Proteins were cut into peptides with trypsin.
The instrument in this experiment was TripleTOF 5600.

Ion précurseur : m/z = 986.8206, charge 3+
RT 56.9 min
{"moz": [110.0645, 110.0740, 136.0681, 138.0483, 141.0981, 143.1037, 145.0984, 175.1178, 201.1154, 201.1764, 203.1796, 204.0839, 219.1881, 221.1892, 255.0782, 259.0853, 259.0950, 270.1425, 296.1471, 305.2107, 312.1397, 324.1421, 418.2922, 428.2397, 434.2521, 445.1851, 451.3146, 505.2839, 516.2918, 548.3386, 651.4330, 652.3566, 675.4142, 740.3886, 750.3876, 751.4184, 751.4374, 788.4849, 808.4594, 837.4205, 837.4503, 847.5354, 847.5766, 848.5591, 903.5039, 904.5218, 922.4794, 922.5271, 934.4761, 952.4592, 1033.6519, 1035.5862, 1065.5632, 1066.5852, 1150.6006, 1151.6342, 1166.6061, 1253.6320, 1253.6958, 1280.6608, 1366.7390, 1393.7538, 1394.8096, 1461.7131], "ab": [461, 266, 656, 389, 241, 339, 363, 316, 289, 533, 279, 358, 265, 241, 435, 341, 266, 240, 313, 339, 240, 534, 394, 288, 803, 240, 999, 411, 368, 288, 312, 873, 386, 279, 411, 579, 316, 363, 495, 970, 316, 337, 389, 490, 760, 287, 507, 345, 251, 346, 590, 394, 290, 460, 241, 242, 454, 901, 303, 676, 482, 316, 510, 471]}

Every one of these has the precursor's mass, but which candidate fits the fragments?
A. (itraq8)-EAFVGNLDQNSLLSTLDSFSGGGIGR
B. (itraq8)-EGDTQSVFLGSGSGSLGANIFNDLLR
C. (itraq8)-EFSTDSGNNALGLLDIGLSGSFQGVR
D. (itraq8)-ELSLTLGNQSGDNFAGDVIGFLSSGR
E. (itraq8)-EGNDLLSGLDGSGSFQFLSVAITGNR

Select A ((itraq8)-EAFVGNLDQNSLLSTLDSFSGGGIGR).

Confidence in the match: 0.99
Fragment matches: [(175.1178, "y1"), (516.2918, "y6"), (750.3876, "y8"), (837.4205, "y9"), (952.4592, "y10"), (1253.6320, "y13"), (740.3886, "y15++"), (434.2521, "b1"), (505.2839, "b2"), (652.3566, "b3"), (751.4374, "b4"), (808.4594, "b5"), (922.4794, "b6"), (1035.5862, "b7"), (1150.6006, "b8"), (1461.7131, "b11-H2O"), (305.2107, "intact tag")]